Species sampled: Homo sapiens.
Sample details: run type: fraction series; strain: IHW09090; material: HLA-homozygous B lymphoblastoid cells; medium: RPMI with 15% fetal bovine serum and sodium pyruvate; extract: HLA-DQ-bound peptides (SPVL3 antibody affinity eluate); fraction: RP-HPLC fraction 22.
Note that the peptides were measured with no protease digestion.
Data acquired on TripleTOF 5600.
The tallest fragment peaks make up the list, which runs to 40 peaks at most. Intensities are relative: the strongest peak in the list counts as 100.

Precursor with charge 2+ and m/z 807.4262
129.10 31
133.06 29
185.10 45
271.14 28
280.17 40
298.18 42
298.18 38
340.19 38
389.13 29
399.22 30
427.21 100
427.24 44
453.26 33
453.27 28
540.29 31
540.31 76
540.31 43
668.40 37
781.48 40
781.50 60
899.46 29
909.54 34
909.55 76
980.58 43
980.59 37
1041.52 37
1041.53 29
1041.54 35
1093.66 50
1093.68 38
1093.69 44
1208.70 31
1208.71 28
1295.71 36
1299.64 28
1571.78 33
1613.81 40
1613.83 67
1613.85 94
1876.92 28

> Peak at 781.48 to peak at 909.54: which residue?
The match is glutamine (Q): gap 128.06, residue mass 128.06.

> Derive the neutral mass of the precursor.
Neutral mass: 1612.838 Da; formula: (m/z − 1.00728) × 2.

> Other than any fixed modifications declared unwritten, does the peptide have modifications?
No.

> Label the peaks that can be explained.
280.17 → b3-H2O
298.18 → b3
389.13 → y4-NH3
399.22 → a4
427.21 → b4
453.27 → internal PLEL
540.31 → b5
668.40 → b6
781.48 → b7
909.54 → b8
980.58 → b9
1093.66 → b10
1208.70 → b11
1295.71 → b12
1299.64 → y12-NH3
1613.83 → parent

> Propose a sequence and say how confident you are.
  SPLELKIQALDSEGN (secure, 99%)

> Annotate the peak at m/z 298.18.
m/z 298.18 is due to b3, that is, the first 3 residues (SPL), charge 1+.

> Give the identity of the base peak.
The signal at m/z 427.21 corresponds to b4, namely the first 4 residues (SPLE), charge 1+.

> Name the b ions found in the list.
b3, b4, b5, b6, b7, b8, b9, b10, b11 and b12.

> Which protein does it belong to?
Nuclear pore membrane glycoprotein 210 (NUP210, Q8TEM1), residues 133 to 147.